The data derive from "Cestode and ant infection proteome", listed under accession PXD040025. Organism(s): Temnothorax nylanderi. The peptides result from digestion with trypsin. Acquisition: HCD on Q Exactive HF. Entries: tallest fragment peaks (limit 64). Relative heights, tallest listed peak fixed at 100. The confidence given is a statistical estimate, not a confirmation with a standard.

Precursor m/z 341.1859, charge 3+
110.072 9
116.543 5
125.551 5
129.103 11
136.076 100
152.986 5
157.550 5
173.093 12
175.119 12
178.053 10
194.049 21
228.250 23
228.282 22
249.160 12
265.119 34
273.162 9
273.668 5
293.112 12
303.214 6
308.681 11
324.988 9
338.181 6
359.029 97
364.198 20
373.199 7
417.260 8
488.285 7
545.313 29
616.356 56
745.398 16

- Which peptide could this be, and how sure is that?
  LYEAGANKR (prob. 99%)

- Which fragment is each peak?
  136.076 -> immonium Y, 175.119 -> y1, 249.160 -> a2, 265.119 -> YE-CO internal, 273.162 -> y5²⁺, 293.112 -> YE internal, 303.214 -> y2, 308.681 -> y6²⁺, 364.198 -> y7-H2O²⁺, 373.199 -> y7²⁺, 417.260 -> y3, 488.285 -> y4, 545.313 -> y5, 616.356 -> y6, 745.398 -> y7

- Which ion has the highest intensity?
  The m/z 136.076 peak is immonium Y, meaning the immonium ion of tyrosine.